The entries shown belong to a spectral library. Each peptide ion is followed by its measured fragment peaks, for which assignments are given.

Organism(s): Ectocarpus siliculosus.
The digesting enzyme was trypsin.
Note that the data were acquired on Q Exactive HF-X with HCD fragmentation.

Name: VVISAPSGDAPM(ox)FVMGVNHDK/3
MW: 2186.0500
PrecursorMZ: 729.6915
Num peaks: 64
171.149 874 a2
175.119 204
183.113 233
185.092 123
199.144 999 b2
201.123 220
202.107 323
233.092 123
240.134 177
242.151 181
245.149 121
250.118 107
254.149 226
258.146 110
272.125 395
278.113 419
284.186 243
286.142 126
312.228 141 b3
339.203 287
353.219 135
357.141 347 internal PSGD
357.178 124
357.217 205
381.253 136 b4-H2O
399.201 120 y3
400.182 119
410.170 118
428.180 378 internal PSGDA
456.245 149
485.289 145
487.300 150
513.243 219 y4
529.329 126
616.378 107
645.803 217 y11(2+)
659.350 168
669.331 369 y6
690.355 145
701.447 366
746.380 509
800.373 485 y7
817.416 801
819.376 111
827.391 276 y16-CH4SO(2+)
846.468 375
847.470 568
850.380 113 y16-H2O(2+)
850.879 140 y16-NH3(2+)
859.387 822 y16(2+)
894.908 118 y17(2+)
899.442 173 y8
901.512 387
918.427 156
960.555 144
1003.495 756
1016.573 183
1017.574 394
1046.511 158 y9
1074.535 378
1180.640 332
1226.604 288 y11-CH4SO
1290.598 360 y11
1292.588 109
Certainty: confident, 99%

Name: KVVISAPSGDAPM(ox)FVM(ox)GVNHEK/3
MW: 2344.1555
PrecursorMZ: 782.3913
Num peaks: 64
166.087 136
175.119 166
181.096 148
183.149 291
185.165 128
197.165 113
215.140 142
228.170 155 b2
245.095 456 internal PM(ox)
258.146 138 y2-H2O
276.156 154 y2
309.228 126 b3-H2O
327.239 301 b3
353.218 114
357.140 332 internal PSGD
392.164 139 internal PM(ox)F
412.329 195 a4
413.214 198 y3
428.176 313 internal PSGDA
440.323 371 b4
472.252 246
527.257 337 y4
586.254 119
598.393 599 b6
620.297 120
628.807 522 y11-CH4SO(2+)
634.340 133
652.301 143
660.807 897 y11(2+)
664.328 132 y12-CH4SO(2+)
683.346 471 y6
684.362 154
696.320 134 y12(2+)
755.396 128
761.398 200
765.368 130
766.385 403 y7-CH4SO
773.387 159
773.862 211
811.404 118
830.382 684 y7
842.392 465 y16-CH4SO(2+)
865.451 167 y8-CH4SO
874.391 668 y16(2+)
878.412 143
909.910 143 y17(2+)
910.409 188 y17(2+)+i
921.435 131
929.452 348 y8
945.509 227
953.432 199 y18(2+)
954.537 354
978.455 238
979.447 281
1010.473 142
1012.526 177 y9-CH4SO
1016.533 113
1025.563 999 b11
1027.545 188
1059.499 140 y20(2+)
1076.519 443 y9
1088.527 117
1256.607 349 y11-CH4SO
1320.608 387 y11
Certainty: confident, 99%

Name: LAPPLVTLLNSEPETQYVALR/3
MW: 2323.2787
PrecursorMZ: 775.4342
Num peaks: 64
171.113 56
173.092 98
174.055 118
175.119 181 y1
183.149 150
184.072 50
185.128 90 b2
199.072 70
199.107 111
201.087 116
201.124 66
211.144 67
215.139 50
217.082 61
227.102 149
228.134 60
230.114 61
308.196 105 internal PPL
359.241 123 y3
392.214 88
407.266 192 internal PPLV
458.306 109 y4
459.275 99
468.283 60
507.243 52
508.310 58 internal PPLVT
523.797 50
529.784 123 y9-H2O(2+)
538.791 349 y9(2+)
591.393 95 b6
606.315 103
607.309 54
621.385 276
639.281 70
703.326 80
705.384 106
706.375 54
718.348 62
719.323 82
734.479 144
749.422 154 y6
758.370 56
797.375 50
805.523 85 b8
820.436 110
836.416 92
848.537 93
850.477 280 y7
917.532 62
918.566 59
936.443 51
979.514 152 y8
984.497 53
1046.569 57
1057.499 73
1058.539 103
1064.607 105
1065.581 63
1070.564 64
1076.572 999 y9
1144.521 157
1205.600 54 y10
1292.624 78 y11
1354.651 80
Certainty: confident, 99%

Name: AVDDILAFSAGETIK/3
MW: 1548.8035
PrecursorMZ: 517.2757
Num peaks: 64
120.081 999 immonium F
123.117 247
129.102 102 y1-H2O
130.086 51 y1-NH3
131.082 67 internal SA-CO
136.076 51
143.094 128
143.118 456 a2
145.049 51
147.113 122 y1
159.077 48 internal SA
166.159 39
171.113 190 b2
175.119 66
184.133 81
185.128 45 internal LA
187.144 54 internal TI-CO
191.118 71
199.181 41
201.124 54 internal DI-CO
202.107 413
207.113 65 internal FS-CO
215.139 52 internal TI
216.123 72
229.119 39 internal DI
231.061 62 internal DD
235.108 47 internal FS
245.151 41
260.197 62 y2
284.186 110
284.684 159
286.140 37 b3
288.116 58
316.150 35
325.723 42
330.130 42 internal VDD
344.145 201 internal DDI
361.245 86 y3
384.735 51
391.743 42
401.165 137 b4
415.178 90
457.228 72 internal DDIL
485.286 113
486.257 50 a5
496.241 38 b5-H2O
514.251 129 b5
526.325 36
528.259 79
534.810 106
535.806 39
547.308 281 y5
585.282 62
599.299 40
618.345 262 y6
627.337 61 b6
687.363 37 y7-H2O
698.368 40 b7
705.377 431 y7
834.433 35 y8-H2O
852.446 168 y8
905.467 40 y9-H2O
923.485 135 y9
1036.565 46 y10
Certainty: confident, 99%